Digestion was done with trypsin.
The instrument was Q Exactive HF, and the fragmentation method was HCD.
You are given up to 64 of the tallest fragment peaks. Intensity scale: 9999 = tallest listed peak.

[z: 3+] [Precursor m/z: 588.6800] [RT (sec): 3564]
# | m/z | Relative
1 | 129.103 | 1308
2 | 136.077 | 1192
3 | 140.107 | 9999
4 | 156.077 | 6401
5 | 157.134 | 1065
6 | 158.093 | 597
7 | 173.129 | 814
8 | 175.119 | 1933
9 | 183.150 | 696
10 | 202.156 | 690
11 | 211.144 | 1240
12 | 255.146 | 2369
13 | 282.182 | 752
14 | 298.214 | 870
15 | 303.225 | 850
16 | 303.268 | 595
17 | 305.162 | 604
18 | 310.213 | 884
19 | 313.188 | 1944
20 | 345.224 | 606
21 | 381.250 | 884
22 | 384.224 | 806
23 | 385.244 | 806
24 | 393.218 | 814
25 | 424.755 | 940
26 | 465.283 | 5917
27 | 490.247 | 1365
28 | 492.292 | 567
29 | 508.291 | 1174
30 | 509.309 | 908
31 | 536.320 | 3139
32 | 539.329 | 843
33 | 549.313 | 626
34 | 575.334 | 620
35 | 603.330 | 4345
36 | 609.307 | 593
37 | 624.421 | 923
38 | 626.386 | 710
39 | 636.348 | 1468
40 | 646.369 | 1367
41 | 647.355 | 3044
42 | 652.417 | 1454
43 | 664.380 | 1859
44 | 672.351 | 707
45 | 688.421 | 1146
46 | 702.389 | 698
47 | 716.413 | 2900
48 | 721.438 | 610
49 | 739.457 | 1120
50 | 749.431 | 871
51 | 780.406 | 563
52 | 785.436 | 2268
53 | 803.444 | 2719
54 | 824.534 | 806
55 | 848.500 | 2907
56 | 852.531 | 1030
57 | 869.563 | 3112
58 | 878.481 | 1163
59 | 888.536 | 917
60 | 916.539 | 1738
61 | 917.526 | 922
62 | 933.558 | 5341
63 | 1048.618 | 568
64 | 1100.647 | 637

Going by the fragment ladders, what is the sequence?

For the precursor at m/z 588.6800 in charge state 3+, the neutral mass is 1763.018 Da.

The y series is read from the C-terminus and starts from water plus a proton (19.018):
y1 156.077: +137.059 = H
y2 255.146: +99.069 = V
y4 465.283: +210.137 = a mass that would fit L/I + P
y5 536.320: +71.037 = A
y6 664.380: +128.060 = Q
y(n) 848.500: +184.120 = a mass that would fit A + L/I
y(n) 1048.618: +200.118 = a mass that would fit L/I + S, or T + V
Gap from the last y ion to MH+: 715.41 = an unread stretch

With a proton (1.007) as the starting point, the b ladder from the N-terminus reads:
b(n) 490.247: +489.240 = an unread stretch
b(n) 603.330: +113.083 = L/I
b(n) 716.413: +113.083 = L/I
b(n) 803.444: +87.031 = S
b(n) 916.539: +113.095 = L/I
b(n) 1100.647: +184.108 = a mass that would fit A + L/I

The steps fix [gap 489.240]LLSL[gap 184.108]QA[gap 210.137]VH, where a mass stands for residues that they leave open. Leu and Ile weigh the same, so both are written L.

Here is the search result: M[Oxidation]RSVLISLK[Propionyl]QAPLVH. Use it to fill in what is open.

Gap 489.240 -> M[Oxidation]RSV (489.237)
Gap 184.108 -> K[Propionyl] (184.121)
Gap 210.137 -> PL (210.137)
Calculated mass 1763.013 Da; observed 1763.018 Da.

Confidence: 0.90
Ions assigned: 156.077 = y1; 255.146 = y2; 465.283 = y4; 536.320 = y5; 664.380 = y6; 848.500 = y7; 424.755 = y7 2+; 1048.618 = y9; 490.247 = b4; 603.330 = b5; 716.413 = b6; 803.444 = b7; 916.539 = b8; 1100.647 = b9; 647.355 = y6-NH3; 539.329 = b5-CH4SO; 652.417 = b6-CH4SO; 785.436 = b7-H2O; 393.218 = b7-H2O 2+; 852.531 = b8-CH4SO; 575.334 = a5; 688.421 = a6; 888.536 = a8; 183.150 = internal PL-CO; 211.144 = internal PL; 282.182 = internal APL; 298.214 = internal LK[Propionyl]; 310.213 = internal PLV; 313.188 = internal K[Propionyl]Q; 381.250 = internal APLV; 384.224 = internal K[Propionyl]QA; 385.244 = internal SLK[Propionyl]